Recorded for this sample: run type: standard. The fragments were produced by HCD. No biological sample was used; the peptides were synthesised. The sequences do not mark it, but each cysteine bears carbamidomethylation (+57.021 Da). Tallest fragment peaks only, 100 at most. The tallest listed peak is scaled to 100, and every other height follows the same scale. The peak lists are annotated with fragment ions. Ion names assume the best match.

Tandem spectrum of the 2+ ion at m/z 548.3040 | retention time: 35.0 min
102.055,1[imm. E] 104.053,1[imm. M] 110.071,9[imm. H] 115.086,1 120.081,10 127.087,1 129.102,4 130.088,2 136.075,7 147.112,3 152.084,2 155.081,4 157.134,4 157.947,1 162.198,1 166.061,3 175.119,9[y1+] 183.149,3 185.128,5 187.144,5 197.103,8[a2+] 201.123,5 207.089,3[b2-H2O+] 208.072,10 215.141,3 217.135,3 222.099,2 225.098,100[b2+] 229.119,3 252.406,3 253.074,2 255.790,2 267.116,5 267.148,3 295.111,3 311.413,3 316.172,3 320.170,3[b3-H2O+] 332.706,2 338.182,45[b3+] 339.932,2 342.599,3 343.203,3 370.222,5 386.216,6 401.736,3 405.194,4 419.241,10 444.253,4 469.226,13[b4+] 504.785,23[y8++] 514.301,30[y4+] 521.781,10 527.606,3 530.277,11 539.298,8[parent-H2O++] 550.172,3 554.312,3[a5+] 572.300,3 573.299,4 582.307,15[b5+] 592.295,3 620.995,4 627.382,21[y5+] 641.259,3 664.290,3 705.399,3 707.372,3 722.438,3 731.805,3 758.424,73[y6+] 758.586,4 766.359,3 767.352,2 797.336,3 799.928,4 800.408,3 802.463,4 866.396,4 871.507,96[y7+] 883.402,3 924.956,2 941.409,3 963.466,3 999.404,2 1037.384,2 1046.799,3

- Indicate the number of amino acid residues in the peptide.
  9 amino acid residues.

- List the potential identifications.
  1) SHLMLPLER - 99%

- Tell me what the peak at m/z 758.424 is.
  At m/z 758.424 the ion is y6+, which denotes the last 6 residues (MLPLER), charge 1+.

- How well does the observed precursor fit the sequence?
  Calc. m/z 548.3026, error +2.6 ppm.

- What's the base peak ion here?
  m/z 225.098, ion b2+, the first 2 residues (SH), charge 1+.